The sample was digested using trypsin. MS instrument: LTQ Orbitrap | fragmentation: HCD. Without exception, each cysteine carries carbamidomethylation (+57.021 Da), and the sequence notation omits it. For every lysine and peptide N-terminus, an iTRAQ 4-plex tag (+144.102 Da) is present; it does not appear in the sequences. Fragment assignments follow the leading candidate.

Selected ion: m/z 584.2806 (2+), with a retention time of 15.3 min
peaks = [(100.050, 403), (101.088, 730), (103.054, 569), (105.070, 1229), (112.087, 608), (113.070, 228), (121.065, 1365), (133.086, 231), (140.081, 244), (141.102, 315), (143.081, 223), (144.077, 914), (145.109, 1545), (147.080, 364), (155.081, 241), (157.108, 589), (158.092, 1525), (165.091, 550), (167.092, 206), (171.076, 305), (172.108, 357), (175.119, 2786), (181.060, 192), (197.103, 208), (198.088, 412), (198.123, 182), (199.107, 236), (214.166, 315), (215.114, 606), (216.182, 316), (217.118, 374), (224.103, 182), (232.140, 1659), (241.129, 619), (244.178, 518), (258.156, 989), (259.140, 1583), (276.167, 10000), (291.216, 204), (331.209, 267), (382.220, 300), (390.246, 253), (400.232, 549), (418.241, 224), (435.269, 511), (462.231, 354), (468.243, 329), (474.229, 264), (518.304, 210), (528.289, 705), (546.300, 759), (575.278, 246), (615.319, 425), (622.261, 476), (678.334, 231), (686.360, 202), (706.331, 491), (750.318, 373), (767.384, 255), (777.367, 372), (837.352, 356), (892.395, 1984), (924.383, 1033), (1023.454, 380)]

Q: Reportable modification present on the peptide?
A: None to report.

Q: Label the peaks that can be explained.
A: 175.119 y1 +R, 276.167 y2 +T, 462.231 y4 +AD, 622.261 y5 +C, 750.318 y6 +Q, 837.352 y7 +S, 924.383 y8 +S, 244.178 b1 +V, 331.209 b2 +S, 418.241 b3 +S, 546.300 b4 +Q, 706.331 b5 +C, 777.367 b6 +A, 892.395 b7 +D, 157.108 y1-H2O, 158.092 y1-NH3, 258.156 y2-H2O, 259.140 y2-NH3, 400.232 b3-H2O, 528.289 b4-H2O, 216.182 a1, 390.246 a3, 518.304 a4, 678.334 a5, 575.278 precursor-H2O^2, 112.087 imm. R-NH3, 145.109 intact tag

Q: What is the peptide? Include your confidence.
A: VSSQCADTR, very strong

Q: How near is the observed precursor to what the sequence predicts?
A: The deviation from the calculated m/z of 584.2809 is -0.4 ppm.

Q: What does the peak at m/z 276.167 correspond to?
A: Ion: y2. m/z: 276.167. Corresponds to the last 2 residues (TR), charge 1+.